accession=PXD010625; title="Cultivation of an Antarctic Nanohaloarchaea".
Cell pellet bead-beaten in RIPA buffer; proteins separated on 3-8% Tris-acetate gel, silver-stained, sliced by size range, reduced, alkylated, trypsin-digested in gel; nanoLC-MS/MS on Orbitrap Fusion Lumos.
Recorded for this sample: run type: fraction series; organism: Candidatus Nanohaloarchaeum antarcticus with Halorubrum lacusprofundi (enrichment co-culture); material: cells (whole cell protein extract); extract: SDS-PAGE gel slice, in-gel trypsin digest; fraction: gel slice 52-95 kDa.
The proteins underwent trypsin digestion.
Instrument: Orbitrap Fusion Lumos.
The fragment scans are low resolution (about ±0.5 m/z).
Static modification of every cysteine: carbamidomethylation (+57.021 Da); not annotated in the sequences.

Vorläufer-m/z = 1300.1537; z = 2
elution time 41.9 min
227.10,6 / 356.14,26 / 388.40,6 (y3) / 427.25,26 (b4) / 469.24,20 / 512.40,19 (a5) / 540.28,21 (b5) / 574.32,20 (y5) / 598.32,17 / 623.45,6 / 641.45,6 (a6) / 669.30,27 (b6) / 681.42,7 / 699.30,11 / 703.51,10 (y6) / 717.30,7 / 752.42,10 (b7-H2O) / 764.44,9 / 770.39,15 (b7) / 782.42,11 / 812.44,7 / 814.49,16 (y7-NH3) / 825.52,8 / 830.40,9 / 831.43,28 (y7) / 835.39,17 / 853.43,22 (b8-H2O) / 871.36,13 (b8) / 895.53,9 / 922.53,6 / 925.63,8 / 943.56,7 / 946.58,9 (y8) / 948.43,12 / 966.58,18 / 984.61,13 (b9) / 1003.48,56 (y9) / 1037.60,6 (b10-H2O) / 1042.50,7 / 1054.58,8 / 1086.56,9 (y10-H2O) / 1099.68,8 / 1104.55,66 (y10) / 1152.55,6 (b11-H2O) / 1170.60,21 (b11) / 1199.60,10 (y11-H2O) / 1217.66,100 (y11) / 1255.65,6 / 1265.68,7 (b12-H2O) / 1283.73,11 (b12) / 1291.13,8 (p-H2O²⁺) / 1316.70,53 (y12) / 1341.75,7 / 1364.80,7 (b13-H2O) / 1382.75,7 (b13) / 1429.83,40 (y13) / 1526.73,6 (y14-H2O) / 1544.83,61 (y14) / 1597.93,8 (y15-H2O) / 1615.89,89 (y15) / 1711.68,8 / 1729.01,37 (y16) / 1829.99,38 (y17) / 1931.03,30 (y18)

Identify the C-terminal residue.
K, lysine.

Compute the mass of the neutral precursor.
M = (m/z − 1.00728) × 2 = 2598.293 Da.

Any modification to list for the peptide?
No, none.

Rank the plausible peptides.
{"APEEIETTLADLVLTGDQEGEIQK": "confident"}